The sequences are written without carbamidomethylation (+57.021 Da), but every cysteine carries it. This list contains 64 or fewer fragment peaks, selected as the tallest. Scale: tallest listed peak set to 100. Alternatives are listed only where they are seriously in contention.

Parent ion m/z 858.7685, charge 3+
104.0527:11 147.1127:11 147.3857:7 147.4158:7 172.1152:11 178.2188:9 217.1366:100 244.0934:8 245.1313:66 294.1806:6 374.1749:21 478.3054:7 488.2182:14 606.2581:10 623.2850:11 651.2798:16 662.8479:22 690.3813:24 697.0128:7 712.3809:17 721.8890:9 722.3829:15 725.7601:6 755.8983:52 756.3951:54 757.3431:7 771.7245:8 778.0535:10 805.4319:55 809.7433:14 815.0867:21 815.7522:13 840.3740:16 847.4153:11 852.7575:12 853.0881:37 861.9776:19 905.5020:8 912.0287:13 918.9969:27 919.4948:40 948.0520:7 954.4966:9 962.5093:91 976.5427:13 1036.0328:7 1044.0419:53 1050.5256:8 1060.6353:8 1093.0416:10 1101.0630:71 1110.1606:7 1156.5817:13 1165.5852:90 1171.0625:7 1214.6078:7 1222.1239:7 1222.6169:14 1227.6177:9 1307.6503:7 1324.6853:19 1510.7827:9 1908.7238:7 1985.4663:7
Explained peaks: y_1 147.1127, y_2 294.1806, y_4 478.3054, y_6 690.3813, y_8 905.5020, y_9 976.5427, y_12 1324.6853, y_12^2 662.8479, y_13^2 712.3809, y_14 1510.7827, y_14^2 755.8983, y_15^2 805.4319, y_16^2 861.9776, y_17^2 918.9969, y_18^2 962.5093, y_19^2 1044.0419, y_20^2 1101.0630, y_21^2 1165.5852, y_22^2 1222.1239, y_22^3 815.0867, b_2 245.1313, b_3 374.1749, b_4 488.2182, b_5 651.2798, b_22^2 1214.6078, y_21-18^2 1156.5817, a_2 217.1366, a_5 623.2850, parent-18^3 852.7575, parent-17^3 853.0881, EN internal 244.0934, imm(M) 104.0527, y_14^2 M+1 756.3951, y_17^2 M+1 919.4948, y_22^2 M+1 1222.6169
Peptide: MLENYSNLVSVGYQASKPDALFK
Match confidence: secure
Mods: none | Chemical formula: C116H180N28O36S | Calculated monoisotopic mass: 2573.2836 Da | Error: +0.0 ppm | Matched intensity: 80% | Cleavages seen: 17 of 22 | Measured neutral mass: 2573.284 Da | Order taken from the database: G12-Q14, S16-K17, P18-D19, A20-L21

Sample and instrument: The sample: run type: standard. Acquired with HCD fragmentation. No biological sample was used; the peptides were synthesised.